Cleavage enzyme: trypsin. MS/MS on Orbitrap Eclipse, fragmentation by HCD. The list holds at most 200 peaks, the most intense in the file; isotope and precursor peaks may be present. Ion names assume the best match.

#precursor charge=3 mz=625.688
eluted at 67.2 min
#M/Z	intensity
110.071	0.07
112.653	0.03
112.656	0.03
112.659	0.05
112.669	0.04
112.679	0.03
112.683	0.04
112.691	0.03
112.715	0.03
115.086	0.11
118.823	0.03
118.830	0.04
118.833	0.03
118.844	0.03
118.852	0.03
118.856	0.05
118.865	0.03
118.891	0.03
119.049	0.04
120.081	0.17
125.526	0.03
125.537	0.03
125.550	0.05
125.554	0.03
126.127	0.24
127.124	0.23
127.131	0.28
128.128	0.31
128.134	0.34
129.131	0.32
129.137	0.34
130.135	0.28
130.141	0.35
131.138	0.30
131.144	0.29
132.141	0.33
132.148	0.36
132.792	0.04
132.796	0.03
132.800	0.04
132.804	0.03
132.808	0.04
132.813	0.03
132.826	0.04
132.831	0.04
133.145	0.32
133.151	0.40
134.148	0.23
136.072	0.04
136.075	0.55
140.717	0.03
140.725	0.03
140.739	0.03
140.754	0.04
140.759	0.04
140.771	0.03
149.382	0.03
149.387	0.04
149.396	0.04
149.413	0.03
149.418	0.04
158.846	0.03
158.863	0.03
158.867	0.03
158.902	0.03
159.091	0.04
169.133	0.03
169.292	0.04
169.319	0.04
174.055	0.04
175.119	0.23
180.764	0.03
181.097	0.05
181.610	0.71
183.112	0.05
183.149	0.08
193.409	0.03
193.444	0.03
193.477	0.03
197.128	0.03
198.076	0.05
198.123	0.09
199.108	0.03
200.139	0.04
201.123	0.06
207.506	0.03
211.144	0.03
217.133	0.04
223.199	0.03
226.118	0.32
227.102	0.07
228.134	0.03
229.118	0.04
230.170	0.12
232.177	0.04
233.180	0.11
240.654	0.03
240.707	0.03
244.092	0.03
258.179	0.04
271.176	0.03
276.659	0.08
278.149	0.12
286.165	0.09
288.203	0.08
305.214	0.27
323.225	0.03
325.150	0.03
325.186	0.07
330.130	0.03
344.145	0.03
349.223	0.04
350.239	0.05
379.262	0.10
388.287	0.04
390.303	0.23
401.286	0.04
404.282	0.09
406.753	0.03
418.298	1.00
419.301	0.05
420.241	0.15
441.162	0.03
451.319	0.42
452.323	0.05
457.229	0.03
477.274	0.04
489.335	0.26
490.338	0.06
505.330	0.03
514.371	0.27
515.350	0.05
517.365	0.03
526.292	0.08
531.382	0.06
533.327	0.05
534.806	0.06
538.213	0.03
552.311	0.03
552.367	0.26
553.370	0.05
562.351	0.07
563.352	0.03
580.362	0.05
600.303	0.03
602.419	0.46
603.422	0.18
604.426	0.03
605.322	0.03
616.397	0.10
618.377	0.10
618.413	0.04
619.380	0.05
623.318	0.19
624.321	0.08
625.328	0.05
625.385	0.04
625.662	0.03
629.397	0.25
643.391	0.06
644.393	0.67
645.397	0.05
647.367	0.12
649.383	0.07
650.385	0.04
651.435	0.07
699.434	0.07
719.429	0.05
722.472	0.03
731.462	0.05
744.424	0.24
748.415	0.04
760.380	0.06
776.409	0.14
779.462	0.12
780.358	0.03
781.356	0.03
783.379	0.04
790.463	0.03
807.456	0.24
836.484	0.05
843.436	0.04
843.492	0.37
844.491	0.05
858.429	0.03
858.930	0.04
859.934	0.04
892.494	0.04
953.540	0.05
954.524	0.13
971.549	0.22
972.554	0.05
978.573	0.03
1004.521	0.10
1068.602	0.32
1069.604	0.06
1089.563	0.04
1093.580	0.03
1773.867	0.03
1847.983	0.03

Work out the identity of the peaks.
y1: 175.119
y2: 288.203
y3: 401.286
y4: 514.371
y5: 629.397
y6: 744.424
y7: 843.492
y8: 971.549
y9: 1068.602
y9++: 534.806
b1: 418.298
b2: 515.350
b3: 644.393
b4: 807.456
y2-NH3: 271.176
y8-H2O: 953.540
y8-NH3: 954.524
y8-H2O++: 477.274
y9-NH3++: 526.292
a1: 390.303
a3: 616.397
a4: 779.462
int. PQ-CO: 198.123
int. PE-CO: 199.108
int. QV-CO: 200.139
int. DL-CO: 201.123
int. PQ: 226.118
int. PE: 227.102
int. QV: 228.134
int. DL: 229.118
int. PQV: 325.186
int. VDD: 330.130
int. DDL: 344.145
int. DDLL: 457.229
imm. Y: 136.075
tag ion: 305.214
tag reporter: 126.127
tag reporter: 127.124
tag reporter: 127.131
tag reporter: 128.128
tag reporter: 128.134
tag reporter: 129.131
tag reporter: 129.137
tag reporter: 130.135
tag reporter: 130.141
tag reporter: 131.138
tag reporter: 131.144
tag reporter: 132.141
tag reporter: 132.148
tag reporter: 133.145
tag reporter: 133.151
tag reporter: 134.148
b1 13C: 419.301
b3 13C: 645.397
y7 13C: 844.491
y8 13C: 972.554
y9 13C: 1069.604

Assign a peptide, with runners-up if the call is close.
[TMTpro]-LPEYPQVDDLLLR (confidence 99%)
Another precursor seems to contribute: [TMTpro]-DINEIDINMNDPLFTK[TMTpro], charge 4, m/z 625.84; its peaks: y1 451.319, b2 533.327, y2 552.367, b3 647.367, y3 699.434, b4 776.409, b6 1004.521